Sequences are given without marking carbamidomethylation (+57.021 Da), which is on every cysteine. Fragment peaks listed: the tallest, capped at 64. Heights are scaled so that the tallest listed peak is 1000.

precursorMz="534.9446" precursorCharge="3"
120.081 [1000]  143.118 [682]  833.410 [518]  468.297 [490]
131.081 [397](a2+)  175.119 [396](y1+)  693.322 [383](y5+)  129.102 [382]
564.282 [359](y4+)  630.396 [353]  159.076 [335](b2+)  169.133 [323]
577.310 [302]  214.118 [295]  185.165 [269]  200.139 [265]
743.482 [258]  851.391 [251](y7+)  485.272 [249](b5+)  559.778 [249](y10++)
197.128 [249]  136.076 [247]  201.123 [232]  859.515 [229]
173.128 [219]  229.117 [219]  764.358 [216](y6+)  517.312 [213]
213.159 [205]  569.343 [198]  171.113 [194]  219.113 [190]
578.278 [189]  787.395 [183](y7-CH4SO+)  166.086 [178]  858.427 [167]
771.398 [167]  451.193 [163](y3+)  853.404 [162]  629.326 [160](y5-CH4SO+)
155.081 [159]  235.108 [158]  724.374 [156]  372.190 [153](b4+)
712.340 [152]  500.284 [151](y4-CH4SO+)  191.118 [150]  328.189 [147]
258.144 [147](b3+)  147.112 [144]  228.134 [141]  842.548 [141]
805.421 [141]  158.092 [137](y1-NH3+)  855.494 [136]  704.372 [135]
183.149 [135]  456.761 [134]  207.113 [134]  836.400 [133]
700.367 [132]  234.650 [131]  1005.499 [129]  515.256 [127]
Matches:
1. SAVNIPGLSAEIM(ox)ER (very strong)
Modifications: oxidation on M13; Calculated mass: 1601.8083 Da; Share of listed intensity explained: 26%; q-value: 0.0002; Neutral mass: 1601.812 Da; Order taken from the database: S1-A2, P6-L8, M13-E14

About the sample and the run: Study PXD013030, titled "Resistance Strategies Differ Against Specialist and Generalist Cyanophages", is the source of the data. Cleaved with trypsin. Instrument and fragmentation method: Q Exactive, HCD.